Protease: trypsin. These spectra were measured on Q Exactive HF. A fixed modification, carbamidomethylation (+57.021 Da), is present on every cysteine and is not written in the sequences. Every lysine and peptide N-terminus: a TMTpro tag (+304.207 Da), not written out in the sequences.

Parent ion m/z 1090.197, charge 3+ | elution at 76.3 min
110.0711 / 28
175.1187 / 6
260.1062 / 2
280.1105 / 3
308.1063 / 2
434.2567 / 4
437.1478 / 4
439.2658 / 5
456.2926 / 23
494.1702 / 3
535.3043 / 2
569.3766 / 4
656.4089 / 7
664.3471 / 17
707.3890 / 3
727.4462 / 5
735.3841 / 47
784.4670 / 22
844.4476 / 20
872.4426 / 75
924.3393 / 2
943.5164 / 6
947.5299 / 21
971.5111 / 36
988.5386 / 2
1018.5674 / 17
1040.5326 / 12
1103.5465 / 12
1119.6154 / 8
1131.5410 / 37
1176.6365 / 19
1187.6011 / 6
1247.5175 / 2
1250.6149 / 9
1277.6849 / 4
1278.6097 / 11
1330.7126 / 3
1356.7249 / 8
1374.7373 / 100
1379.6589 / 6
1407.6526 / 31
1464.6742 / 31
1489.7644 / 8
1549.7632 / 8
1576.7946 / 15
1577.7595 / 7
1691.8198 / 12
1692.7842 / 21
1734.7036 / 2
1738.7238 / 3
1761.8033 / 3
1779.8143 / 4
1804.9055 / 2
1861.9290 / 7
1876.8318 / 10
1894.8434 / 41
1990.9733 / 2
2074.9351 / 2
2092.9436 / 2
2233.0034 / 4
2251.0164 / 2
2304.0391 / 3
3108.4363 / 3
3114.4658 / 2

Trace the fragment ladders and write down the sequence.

Precursor at m/z 1090.197 and 3+, hence neutral mass 3267.569 Da.

y series | from C-terminus | start H2O + H+ (19.018):
y1 175.1187: +156.1009 = R
y? 456.2926: +281.1739 = residues not identified by this step
y? 569.3766: +113.0840 = L/I
y? 656.4089: +87.0323 = S
y? 727.4462: +71.0373 = A
y? 784.4670: +57.0208 = G
y? 947.5299: +163.0629 = Y
y? 1018.5674: +71.0375 = A
y? 1119.6154: +101.0480 = T
y? 1176.6365: +57.0211 = G
y? 1277.6849: +101.0484 = T
y? 1374.7373: +97.0524 = P
y? 1489.7644: +115.0271 = D
y? 1576.7946: +87.0302 = S
y? 1691.8198: +115.0252 = D
y? 1804.9055: +113.0857 = L/I
y? 1861.9290: +57.0235 = G
y? 1990.9733: +129.0443 = E
MH+ exceeds the last y ion by 1277.60, corresponding to residues not identified by this step

Stepping through the b ions from the N-terminus, beginning from a proton (1.007):
b1 434.2567: +433.2494 = E with the terminal +304.21
b2 535.3043: +101.0476 = T
b3 664.3471: +129.0428 = E
b4 735.3841: +71.0370 = A
b5 872.4426: +137.0585 = H
b6 971.5111: +99.0685 = V
b7 1131.5410: +160.0299 = C(+57.02)
b8 1278.6097: +147.0687 = F
b9 1407.6526: +129.0429 = E
b10 1464.6742: +57.0216 = G
b11 1577.7595: +113.0853 = L/I
b12 1692.7842: +115.0247 = D
b13 1779.8143: +87.0301 = S
b14 1894.8434: +115.0291 = D
b16 2092.9436: +198.1002 = a gap (could be P + T, in either order)
b18 2251.0164: +158.0728 = a gap (could be A + S, or G + T, in either order)

Reading, N- to C-terminus: ETEAHVCFEGLDSDPTGTAYGASL[281.1739]R (unresolved stretches are given as masses). Read L as L or I.

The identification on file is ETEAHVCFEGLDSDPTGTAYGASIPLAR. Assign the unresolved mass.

The gap of 281.1739 is PLA, calculated 281.174.
Whole peptide: calculated 3267.568 Da, measured 3267.569.

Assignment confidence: 99%
Peak annotations:
1374.7373  y14
872.4426  b5
735.3841  b4
1894.8434  b14
1131.5410  b7
971.5111  b6
1464.6742  b10
1407.6526  b9
110.0711  immonium H
456.2926  y4
784.4670  y8
1692.7842  b12
947.5299  y9
844.4476  a5
1176.6365  y12
1018.5674  y10
664.3471  b3
1576.7946  y16
1103.5465  a7
1691.8198  y17
1278.6097  b8
1876.8318  b14-H2O
1250.6149  a8
1119.6154  y11
1356.7249  y14-H2O
1549.7632  a11
1489.7644  y15
1861.9290  y19
656.4089  y6
1577.7595  b11
175.1187  y1
943.5164  a6
1379.6589  a9
439.2658  y4-NH3
727.4462  y7
2233.0034  b18-H2O
434.2567  b1
1779.8143  b13
1277.6849  y13
569.3766  y5
437.1478  internal CFE
707.3890  a4
280.1105  internal CF-CO
1761.8033  b13-H2O
2304.0391  b19-H2O
494.1702  internal CFEG
308.1063  internal CF
2074.9351  b16-H2O
1804.9055  y18
1990.9733  y20
535.3043  b2
2092.9436  b16
2251.0164  b18
260.1062  internal VC